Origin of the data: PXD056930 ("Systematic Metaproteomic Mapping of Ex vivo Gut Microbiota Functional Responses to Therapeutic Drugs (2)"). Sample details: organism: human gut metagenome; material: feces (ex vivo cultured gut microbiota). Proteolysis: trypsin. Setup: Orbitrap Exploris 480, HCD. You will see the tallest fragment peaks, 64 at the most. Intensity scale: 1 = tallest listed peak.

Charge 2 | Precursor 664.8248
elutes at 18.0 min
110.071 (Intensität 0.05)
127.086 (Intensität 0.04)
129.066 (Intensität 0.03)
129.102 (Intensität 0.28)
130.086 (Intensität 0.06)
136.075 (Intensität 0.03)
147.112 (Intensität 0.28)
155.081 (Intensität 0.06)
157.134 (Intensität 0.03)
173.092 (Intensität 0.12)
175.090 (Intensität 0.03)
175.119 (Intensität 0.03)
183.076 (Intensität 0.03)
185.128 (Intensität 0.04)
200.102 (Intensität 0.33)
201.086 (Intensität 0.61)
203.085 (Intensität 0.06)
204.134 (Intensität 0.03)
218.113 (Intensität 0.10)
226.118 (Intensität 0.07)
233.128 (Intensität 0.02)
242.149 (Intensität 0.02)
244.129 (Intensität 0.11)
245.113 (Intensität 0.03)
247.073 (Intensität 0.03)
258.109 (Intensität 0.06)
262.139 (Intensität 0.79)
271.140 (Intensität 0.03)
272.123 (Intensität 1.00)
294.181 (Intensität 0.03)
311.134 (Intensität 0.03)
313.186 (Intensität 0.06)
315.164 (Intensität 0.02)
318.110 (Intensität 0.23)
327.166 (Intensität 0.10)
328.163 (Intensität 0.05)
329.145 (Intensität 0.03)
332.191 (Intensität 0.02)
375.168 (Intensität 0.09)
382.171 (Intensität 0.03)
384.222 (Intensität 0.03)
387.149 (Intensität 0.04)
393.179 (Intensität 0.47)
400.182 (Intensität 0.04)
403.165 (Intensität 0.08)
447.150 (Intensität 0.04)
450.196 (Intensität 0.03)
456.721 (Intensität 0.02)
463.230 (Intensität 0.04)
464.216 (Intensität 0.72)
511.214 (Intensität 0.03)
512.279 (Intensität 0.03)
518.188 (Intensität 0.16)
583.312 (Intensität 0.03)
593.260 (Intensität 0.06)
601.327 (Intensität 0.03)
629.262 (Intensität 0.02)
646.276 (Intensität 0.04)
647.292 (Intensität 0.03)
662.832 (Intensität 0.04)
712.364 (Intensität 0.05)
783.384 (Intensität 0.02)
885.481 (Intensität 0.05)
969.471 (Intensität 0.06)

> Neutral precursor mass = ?
Result 1327.635 Da; calc: (m/z − 1.00728) × 2.

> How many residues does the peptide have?
A total of 14 residues.

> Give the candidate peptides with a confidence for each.
1. LAQAQAEAEGAAQA (prob. 0.99)

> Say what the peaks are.
mz,ion
157.134,a2
185.128,b2
200.102,y2-H2O
201.086,y2-NH3
218.113,y2
258.109,internal AEG
271.140,y3-H2O
272.123,y3-NH3
311.134,internal QAE-H2O
313.186,b3
328.163,internal QAQ
329.145,internal QAE
384.222,b4
387.149,internal EAEG
400.182,y5-NH3
512.279,b5
583.312,b6
712.364,b7
969.471,b10

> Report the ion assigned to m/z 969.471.
Assignment for m/z 969.471: b10, i.e. the first 10 residues (LAQAQAEAEG), charge 1+.

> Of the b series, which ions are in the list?
b2, b3, b4, b5, b6, b7 and b10.